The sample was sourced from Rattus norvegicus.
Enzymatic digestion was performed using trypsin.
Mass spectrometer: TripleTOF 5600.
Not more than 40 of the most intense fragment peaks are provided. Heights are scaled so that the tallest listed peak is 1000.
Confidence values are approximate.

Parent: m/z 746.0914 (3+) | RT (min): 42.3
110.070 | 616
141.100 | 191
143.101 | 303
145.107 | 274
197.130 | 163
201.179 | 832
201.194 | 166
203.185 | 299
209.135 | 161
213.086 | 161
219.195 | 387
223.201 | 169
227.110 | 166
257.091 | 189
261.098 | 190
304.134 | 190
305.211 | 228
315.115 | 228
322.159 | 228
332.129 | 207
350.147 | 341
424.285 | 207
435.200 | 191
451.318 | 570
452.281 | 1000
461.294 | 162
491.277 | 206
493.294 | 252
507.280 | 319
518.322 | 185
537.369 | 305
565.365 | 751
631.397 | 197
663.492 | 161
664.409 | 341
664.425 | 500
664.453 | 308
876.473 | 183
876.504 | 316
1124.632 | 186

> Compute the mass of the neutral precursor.
The expression (m/z − 1.00728) × 3 evaluates to 2235.252 Da.

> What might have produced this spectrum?
(itraq8)-FLVPDHVNMSELVK(itraq8) - near certain

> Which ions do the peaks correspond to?
| m/z | ion |
|---|---|
| 451.318 | y1 |
| 1124.632 | y7 |
| 452.281 | b1 |
| 565.365 | b2 |
| 664.425 | b3 |
| 876.504 | b5 |
| 507.280 | b6++ |
| 424.285 | a1 |
| 537.369 | a2 |
| 350.147 | int(PDH) |
| 110.070 | Imm-H |
| 305.211 | intact tag |

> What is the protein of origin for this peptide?
Microtubule-associated protein 1 light chain 3 alpha (Map1lc3a, Q6XVN8), residues 52 to 65.